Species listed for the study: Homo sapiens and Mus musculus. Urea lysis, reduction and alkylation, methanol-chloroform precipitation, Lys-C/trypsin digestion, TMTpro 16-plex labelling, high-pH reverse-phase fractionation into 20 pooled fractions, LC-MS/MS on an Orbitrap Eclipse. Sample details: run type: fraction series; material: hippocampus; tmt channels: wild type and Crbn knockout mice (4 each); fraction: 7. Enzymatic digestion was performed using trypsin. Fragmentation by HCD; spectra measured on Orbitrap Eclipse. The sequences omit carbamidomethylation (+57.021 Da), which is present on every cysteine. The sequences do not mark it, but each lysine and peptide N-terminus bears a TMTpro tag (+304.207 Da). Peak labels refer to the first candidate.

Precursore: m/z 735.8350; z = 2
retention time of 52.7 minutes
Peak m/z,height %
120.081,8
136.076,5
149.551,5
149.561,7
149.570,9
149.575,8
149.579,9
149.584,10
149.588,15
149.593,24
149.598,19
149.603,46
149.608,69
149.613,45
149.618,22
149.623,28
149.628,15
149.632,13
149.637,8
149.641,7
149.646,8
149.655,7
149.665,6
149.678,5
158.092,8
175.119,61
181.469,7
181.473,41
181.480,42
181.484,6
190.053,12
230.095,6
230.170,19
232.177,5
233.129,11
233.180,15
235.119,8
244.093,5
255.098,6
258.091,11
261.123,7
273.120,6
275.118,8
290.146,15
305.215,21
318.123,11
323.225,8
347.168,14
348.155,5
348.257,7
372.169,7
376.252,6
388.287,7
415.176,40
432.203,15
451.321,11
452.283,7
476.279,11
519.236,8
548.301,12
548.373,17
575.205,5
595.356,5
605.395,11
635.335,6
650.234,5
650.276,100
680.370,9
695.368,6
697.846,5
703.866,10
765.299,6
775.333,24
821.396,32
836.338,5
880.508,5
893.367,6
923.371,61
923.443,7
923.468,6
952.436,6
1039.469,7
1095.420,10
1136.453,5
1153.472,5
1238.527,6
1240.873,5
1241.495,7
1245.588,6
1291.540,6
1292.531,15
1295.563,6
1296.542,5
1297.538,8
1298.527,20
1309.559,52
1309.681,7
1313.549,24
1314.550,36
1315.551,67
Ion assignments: 650.276 [y5], 175.119 [y1], 923.371 [y8], 415.176 [y3-NH3], 821.396 [b6], 305.215 [intact tag], 432.203 [y3], 548.301 [b3], 318.123 [y2-NH3], 1095.420 [y10], 519.236 [y4], 158.092 [y1-NH3], 348.257 [a1], 1039.469 [b8], 952.436 [b7], 635.335 [b4], 765.299 [y6], 376.252 [b1], 836.338 [y7], 1296.542 [b10]
Proposed peptide: AGDSADMSPCR [99%]
PTMs: only the fixed ones
Chemical formula: C51[13C]7H96N16[15N]2O22S2
Calculated mass: 1469.6564 Da
Error: -0.6 ppm
Cleavages seen: 8 of 10
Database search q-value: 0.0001
Precursor neutral mass: 1469.655 Da
Stretches of unproven order: G2-D3, P9-C10